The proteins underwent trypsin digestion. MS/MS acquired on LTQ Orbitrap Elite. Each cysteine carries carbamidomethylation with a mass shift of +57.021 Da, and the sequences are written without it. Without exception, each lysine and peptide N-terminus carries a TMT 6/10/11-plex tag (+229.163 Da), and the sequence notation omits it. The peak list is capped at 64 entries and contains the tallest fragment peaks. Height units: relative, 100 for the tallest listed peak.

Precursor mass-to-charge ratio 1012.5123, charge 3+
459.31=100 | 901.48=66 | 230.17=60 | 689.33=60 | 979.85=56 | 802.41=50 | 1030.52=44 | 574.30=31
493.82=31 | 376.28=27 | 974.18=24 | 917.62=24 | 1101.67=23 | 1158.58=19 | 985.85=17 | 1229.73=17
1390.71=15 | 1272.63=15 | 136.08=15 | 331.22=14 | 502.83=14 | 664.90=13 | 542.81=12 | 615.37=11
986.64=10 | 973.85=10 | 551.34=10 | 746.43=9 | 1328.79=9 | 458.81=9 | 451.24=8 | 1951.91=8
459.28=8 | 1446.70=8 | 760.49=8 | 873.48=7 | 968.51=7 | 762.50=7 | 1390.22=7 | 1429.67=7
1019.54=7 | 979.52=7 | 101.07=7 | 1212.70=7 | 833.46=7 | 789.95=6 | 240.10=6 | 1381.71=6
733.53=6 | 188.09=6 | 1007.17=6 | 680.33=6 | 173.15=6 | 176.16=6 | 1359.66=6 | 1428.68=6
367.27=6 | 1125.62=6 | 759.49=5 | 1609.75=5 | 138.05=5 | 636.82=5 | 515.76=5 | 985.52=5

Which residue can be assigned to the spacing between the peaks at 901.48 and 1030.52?
The gap is 129.04, which matches glutamate (E), residue mass 129.04.

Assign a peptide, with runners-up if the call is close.
TQDDLVEQNSSYVQDS[Phospho]PSKK
Probability correct: 99%

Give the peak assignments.
y1+ 376.28, y2+ 733.53, y2++ 367.27, y4+ 917.62, y4++ 459.31, y5++ 542.81, b1+ 331.22, b2+ 459.28, b3+ 574.30, b4+ 689.33, b5+ 802.41, b6+ 901.48, b7+ 1030.52, b8+ 1158.58, b9+ 1272.63, b10+ 1359.66, b11+ 1446.70, b12+ 1609.75, b15+ 1951.91, y5-H3PO4+ 986.64, y5-H3PO4++ 493.82, y6-H3PO4+ 1101.67, y6-H3PO4++ 551.34, y7-H3PO4+ 1229.73, y7-H3PO4++ 615.37, y8-H3PO4+ 1328.79, y8-H3PO4++ 664.90, y9-H3PO4++ 746.43, y10-H3PO4++ 789.95, y11-H3PO4++ 833.46, b11-H2O+ 1428.68, b11-NH3+ 1429.67, a6+ 873.48, precursor-H3PO4+++ 979.85, imm(Q) 101.07, imm(Y) 136.08, intact tag 230.17